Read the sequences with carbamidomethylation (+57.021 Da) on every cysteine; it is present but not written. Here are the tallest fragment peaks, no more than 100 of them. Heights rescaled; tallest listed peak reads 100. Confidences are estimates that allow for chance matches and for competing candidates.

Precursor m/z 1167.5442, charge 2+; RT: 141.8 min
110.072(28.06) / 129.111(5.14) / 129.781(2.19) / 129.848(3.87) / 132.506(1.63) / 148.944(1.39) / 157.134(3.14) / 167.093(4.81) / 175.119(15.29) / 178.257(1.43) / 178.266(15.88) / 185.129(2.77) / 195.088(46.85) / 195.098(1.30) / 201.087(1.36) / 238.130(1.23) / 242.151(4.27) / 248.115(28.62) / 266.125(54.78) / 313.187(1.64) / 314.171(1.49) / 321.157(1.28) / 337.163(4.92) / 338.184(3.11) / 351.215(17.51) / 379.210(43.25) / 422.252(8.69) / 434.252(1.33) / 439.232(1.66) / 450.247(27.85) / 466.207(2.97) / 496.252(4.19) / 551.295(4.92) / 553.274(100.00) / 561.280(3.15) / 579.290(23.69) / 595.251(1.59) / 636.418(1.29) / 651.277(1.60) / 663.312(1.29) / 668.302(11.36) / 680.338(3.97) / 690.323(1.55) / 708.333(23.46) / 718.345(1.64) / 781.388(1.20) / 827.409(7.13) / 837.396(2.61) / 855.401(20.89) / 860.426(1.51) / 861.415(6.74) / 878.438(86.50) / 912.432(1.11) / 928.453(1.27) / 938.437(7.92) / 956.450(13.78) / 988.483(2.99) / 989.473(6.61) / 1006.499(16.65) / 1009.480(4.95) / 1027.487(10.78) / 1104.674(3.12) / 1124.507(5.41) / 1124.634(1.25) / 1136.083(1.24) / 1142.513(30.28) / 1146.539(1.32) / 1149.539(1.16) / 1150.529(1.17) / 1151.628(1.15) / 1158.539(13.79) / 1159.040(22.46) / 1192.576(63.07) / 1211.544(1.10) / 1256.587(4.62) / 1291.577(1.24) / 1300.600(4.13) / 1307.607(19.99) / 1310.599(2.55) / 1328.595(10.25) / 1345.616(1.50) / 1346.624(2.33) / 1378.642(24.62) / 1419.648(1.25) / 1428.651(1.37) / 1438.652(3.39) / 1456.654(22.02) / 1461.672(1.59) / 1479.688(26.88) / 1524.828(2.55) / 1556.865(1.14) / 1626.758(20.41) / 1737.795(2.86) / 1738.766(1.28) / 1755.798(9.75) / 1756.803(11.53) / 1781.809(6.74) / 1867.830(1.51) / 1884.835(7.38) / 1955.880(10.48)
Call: HGAIAEEFTADWQPLDGGTYR [0.99]
Modifications: none; Elemental formula: C104H148N28O34; Precursor mass error: +1.1 ppm; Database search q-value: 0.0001; From protein: Hypothetical conserved protein (RHE_CH02902, Q2K666); Position in protein: 165-185; Residues whose order the peaks leave open: H1-G2
Peak identities:
110.072,immonium H
157.134,int AI-CO
167.093,a2+
175.119,y1+
185.129,int AI
195.088,b2+
201.087,int AE
238.130,a3+
242.151,int GAI
248.115,b3-H2O+
266.125,b3+
313.187,int GAIA
314.171,int IAE
321.157,y2-NH3+
338.184,y2+
351.215,a4+
379.210,b4+
422.252,a5+
439.232,y3+
450.247,b5+
496.252,y4+
551.295,a6+
553.274,y5+
561.280,b6-H2O+
579.290,b6+
651.277,y6-NH3+
668.302,y6+
680.338,a7+
690.323,b7-H2O+
708.333,b7+
781.388,y7+
827.409,a8+
837.396,b8-H2O+
855.401,b8+
860.426,y8-H2O+
861.415,y8-NH3+
878.438,y8+
928.453,a9+
938.437,b9-H2O+
956.450,b9+
988.483,y9-H2O+
989.473,y9-NH3+
1006.499,y9+
1009.480,b10-H2O+
1027.487,b10+
1124.507,b11-H2O+
1142.513,b11+
1158.539,parent-H2O++
1159.040,parent-NH3++
1192.576,y10+
1300.600,a12+
1307.607,y11+
1328.595,b12+
1378.642,y12+
1428.651,a13+
1438.652,b13-H2O+
1456.654,b13+
1461.672,y13-H2O+
1479.688,y13+
1626.758,y14+
1737.795,y15-H2O+
1738.766,y15-NH3+
1755.798,y15+
1756.803,y15+ isotope
1781.809,b16+
1867.830,y16-NH3+
1884.835,y16+
1955.880,y17+

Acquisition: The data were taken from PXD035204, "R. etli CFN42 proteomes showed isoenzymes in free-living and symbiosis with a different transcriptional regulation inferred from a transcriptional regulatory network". The sample originates from Rhizobium etli CFN 42. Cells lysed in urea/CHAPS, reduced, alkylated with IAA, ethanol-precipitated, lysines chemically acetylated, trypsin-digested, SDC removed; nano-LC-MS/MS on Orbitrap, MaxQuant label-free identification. Sample details: strain: CFN42; material: free-living cells; setting: free-living culture; time: 6 h growth; medium: minimal medium with ammonium chloride and succinate. The sample was digested using trypsin. Data were collected with HCD fragmentation on LTQ.